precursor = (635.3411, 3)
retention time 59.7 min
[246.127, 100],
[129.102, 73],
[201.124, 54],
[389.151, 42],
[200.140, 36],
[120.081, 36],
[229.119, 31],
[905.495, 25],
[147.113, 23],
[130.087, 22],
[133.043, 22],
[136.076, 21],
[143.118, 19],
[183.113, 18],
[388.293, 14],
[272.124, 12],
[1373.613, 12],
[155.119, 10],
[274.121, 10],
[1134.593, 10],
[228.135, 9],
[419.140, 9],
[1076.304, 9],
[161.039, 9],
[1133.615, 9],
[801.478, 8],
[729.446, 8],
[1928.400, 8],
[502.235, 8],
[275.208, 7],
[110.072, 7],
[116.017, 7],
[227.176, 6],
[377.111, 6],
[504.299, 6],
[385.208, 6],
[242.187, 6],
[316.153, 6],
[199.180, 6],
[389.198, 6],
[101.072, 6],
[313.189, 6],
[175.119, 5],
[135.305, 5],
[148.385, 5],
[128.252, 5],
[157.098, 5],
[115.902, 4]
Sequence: C[Carbamidomethyl]IDLLGVDISDDTVLKK [near certain, 99%]
Mods: carbamidomethylation on C1; Formula: C82H142N20O29S; Monoisotopic mass: 1902.9972 Da; Precursor error: +2.2 ppm; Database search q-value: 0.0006; From protein: C_GCAxxG_C_C family protein (TPE_1756, S5ZVC5); Observed mass: 1903.001 Da; Order not shown by the fragments: C1-I2, L5-V7, D8-I9, S10-V14
Annotation: 147.113 [y1], 275.208 [y2], 388.293 [y3], 905.495 [y8], 1133.615 [y10], 274.121 [b2], 389.151 [b3], 502.235 [b4], 129.102 [y1-H2O], 130.087 [y1-NH3], 133.043 [a1], 246.127 [a2], 272.124 [internal-GVD], 316.153 [internal-DIS], 385.208 [internal-LGVD], 419.140 [internal-SDDT]

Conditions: Sample details: organism: Treponema pedis; material: cell pellet. enzyme=trypsin. MS/MS acquired on Q Exactive.